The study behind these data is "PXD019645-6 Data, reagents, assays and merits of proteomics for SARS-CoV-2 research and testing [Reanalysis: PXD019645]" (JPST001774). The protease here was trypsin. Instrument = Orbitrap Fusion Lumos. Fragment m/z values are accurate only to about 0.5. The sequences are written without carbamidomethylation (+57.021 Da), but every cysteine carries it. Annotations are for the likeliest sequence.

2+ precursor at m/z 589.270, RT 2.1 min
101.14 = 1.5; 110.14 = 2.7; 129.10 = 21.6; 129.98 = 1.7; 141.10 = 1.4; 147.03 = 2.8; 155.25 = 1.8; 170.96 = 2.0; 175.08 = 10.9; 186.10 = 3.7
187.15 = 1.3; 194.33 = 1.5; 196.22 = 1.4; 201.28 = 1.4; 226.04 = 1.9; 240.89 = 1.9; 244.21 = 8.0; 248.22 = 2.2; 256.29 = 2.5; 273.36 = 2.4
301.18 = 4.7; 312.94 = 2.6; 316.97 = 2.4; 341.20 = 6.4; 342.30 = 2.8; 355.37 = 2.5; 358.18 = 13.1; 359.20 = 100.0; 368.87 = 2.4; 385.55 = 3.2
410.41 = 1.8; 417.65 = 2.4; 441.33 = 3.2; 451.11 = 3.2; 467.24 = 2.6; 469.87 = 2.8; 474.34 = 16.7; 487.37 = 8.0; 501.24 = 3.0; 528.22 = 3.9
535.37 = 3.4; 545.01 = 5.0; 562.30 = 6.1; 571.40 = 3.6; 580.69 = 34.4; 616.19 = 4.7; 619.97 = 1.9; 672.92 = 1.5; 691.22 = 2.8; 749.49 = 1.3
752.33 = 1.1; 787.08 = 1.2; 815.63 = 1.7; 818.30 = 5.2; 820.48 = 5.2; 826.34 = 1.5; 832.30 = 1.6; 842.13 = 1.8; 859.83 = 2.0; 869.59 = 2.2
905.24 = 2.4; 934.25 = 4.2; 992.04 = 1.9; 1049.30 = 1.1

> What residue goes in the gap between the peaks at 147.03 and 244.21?
That is a gap of 97.18, so it matches proline (P) (residue mass 97.05).

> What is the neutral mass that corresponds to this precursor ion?
Mass (neutral) 1176.525 Da, computed as (m/z − 1.00728) × 2.

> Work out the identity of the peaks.
147.03: y1+ +K, 244.21: y2+ +P, 301.18: y3+ +G, 358.18: y4+ +G, 487.37: y5+ +E, 616.19: y6+ +E, 818.30: y8+ +SD, 905.24: y9+ +S, 186.10: b2+ +KG, 562.30: b6+, 691.22: b7+ +E, 820.48: b8+ +E, 934.25: b10+ +GG, 129.10: y1-H2O+, 341.20: y4-NH3+, 256.29: b3-NH3+, 580.69: precursor-H2O++

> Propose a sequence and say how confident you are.
KGSSSDEEGGPK
Conf.: 99%

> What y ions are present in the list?
y1, y2, y3, y4, y5, y6, y8 and y9.